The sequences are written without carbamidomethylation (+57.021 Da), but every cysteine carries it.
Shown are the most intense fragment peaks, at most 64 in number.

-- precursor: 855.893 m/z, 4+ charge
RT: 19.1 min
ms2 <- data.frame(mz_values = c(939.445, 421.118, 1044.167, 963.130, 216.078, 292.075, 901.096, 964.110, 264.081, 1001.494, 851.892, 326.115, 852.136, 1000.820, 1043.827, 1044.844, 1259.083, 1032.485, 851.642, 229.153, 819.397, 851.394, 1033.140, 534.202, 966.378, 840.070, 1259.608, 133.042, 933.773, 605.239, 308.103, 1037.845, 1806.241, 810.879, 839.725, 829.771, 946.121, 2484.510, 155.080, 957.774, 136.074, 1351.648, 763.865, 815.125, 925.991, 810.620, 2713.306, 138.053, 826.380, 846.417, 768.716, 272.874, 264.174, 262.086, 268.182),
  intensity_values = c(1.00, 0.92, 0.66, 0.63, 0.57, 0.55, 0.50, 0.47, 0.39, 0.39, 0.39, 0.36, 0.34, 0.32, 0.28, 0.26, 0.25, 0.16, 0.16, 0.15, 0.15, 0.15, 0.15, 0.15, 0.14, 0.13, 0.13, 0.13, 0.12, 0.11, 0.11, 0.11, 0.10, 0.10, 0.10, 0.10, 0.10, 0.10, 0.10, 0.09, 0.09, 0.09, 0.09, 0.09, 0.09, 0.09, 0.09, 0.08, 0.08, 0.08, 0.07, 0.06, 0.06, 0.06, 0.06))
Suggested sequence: CMELANGKPQ(deam)IRSGPECGLARKPPEESTCF 0.50; alternatively CMELAN(deam)GKPQIRSGPECGLARKPPEESTCF 0.30; alternatively other 0.20
Annotation (first sequence):
mz,ion
326.115,y2
966.378,y8
826.380,y14(2+)
1259.083,y22(2+)
839.725,y22(3+)
1351.648,y24(2+)
939.445,y25(3+)
963.130,y26(3+)
1000.820,y27(3+)
1043.827,y28(3+)
292.075,b2
421.118,b3
534.202,b4
605.239,b5
1032.485,b28(3+)
308.103,y2-18
763.865,b14-17(2+)
133.042,a1
264.081,a2
851.394,precursor-18(4+)
851.642,precursor-17(4+)
155.080,internal-GP
262.086,internal-TC
851.892,precursor-17(4+)+i
852.136,precursor-17(4+)+2i
1044.167,y28(3+)+i

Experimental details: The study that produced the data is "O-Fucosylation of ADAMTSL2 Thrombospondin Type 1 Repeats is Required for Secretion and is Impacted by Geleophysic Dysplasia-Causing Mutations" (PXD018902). Sampled organism(s): Mus musculus. Experimental condition: strain: HEK293T (expression host); material: purified recombinant ADAMTSL2-Myc-6xHis protein. Digest: chymotrypsin. The peptide ions were fragmented by HCD; the mass spectrometer was Q Exactive.